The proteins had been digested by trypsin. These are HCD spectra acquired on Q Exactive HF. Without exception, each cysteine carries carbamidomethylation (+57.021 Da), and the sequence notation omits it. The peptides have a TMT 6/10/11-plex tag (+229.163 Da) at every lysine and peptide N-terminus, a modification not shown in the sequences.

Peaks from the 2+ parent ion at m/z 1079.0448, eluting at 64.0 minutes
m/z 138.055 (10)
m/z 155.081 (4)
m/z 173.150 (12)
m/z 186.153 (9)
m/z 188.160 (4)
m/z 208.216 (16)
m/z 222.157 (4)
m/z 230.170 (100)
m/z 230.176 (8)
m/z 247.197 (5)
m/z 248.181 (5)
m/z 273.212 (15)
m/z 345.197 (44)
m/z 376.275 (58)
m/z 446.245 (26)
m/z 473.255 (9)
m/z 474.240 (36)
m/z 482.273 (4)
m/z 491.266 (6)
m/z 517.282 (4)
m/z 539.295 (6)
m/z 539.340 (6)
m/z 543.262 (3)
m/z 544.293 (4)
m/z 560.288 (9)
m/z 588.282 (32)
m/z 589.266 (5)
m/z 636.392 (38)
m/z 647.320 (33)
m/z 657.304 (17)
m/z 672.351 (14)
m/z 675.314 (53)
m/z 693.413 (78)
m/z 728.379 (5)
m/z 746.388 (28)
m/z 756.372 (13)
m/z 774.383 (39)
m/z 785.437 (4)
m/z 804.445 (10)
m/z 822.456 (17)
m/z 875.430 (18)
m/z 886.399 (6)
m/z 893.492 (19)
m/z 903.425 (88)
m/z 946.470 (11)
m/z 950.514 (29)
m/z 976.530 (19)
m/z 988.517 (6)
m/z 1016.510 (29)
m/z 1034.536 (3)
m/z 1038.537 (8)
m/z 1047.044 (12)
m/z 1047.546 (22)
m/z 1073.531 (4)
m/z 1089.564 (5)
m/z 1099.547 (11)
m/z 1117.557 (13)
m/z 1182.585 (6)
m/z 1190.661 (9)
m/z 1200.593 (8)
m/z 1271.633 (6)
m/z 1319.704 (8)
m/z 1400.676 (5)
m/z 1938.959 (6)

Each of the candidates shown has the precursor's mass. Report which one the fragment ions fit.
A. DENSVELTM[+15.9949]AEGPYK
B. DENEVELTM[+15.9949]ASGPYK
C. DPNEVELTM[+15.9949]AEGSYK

The answer is A, DENSVELTM[+15.9949]AEGPYK.

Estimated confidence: 0.99
Marked peaks: 376.275 y1+ | 539.340 y2+ | 636.392 y3+ | 693.413 y4+ | 822.456 y5+ | 893.492 y6+ | 345.197 b1+ | 474.240 b2+ | 588.282 b3+ | 675.314 b4+ | 774.383 b5+ | 903.425 b6+ | 1016.510 b7+ | 1117.557 b8+ | 804.445 y5-H2O+ | 976.530 y7-CH4SO+ | 1190.661 y9-CH4SO+ | 1319.704 y10-CH4SO+ | 657.304 b4-H2O+ | 756.372 b5-H2O+ | 886.399 b6-NH3+ | 1099.547 b8-H2O+ | 1200.593 b9-CH4SO+ | 1271.633 b10-CH4SO+ | 1400.676 b11-CH4SO+ | 446.245 a2+ | 560.288 a3+ | 647.320 a4+ | 746.388 a5+ | 875.430 a6+ | 988.517 a7+ | 1089.564 a8+ | 1047.044 precursor-CH4SO++ | 155.081 int. GP | 230.170 whole tag | 1047.546 precursor-CH4SO++ isotope